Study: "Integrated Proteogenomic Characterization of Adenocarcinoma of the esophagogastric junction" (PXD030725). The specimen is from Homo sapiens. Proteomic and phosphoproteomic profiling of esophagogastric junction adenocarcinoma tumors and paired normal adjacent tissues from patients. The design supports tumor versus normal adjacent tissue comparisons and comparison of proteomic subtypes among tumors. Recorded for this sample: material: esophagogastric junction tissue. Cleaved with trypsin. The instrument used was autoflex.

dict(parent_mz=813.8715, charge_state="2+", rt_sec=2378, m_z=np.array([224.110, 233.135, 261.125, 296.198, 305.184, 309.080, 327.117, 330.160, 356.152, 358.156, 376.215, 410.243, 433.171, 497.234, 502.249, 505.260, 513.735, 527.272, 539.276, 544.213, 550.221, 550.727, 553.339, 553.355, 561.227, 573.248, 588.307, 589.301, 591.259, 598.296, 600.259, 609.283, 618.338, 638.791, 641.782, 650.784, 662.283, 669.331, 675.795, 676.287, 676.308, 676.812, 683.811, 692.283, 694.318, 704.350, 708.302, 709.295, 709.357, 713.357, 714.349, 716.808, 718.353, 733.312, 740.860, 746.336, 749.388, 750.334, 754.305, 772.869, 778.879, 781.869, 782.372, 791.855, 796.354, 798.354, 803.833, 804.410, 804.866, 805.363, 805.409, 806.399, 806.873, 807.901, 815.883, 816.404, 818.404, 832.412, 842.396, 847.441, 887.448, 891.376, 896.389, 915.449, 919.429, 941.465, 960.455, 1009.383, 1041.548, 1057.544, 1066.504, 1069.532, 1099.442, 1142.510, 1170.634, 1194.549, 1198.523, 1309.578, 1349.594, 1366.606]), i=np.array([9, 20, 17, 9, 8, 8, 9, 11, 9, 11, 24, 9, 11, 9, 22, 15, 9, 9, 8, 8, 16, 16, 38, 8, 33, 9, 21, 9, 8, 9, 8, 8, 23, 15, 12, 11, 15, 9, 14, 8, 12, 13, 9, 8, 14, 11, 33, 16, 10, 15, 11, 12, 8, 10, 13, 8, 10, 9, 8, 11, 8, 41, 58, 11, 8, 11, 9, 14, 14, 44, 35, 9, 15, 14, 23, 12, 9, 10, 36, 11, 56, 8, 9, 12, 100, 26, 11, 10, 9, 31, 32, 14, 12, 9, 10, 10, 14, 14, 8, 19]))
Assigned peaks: 919.429 y9, 782.372 parent-CH4SO++ 13C, 805.363 parent-NH3++, 781.869 parent-CH4SO++, 708.302 b6, 561.227 b5, 1066.504 y10, 376.215 y4, 618.338 y6, 233.135 a2, 1366.606 y13, 261.125 b2, 505.260 y5, 804.410 y8, 1309.578 y12, 804.866 parent-H2O++, 433.171 b4, 1009.383 b9, 1194.549 y11, 497.234 b5-CH4SO, 683.811 y13++, 1349.594 y13-NH3, 544.213 b5-NH3, 305.184 y3
Interpretation: M[Oxidation]LGDQFN[Deamidated]GELEASAK
Probability: 0.99
Mass error: +2.5 ppm; Source protein: Bcl-2-like protein 15 (BCL2L15, Q5TBC7); Residues: 59-73; Species: Homo sapiens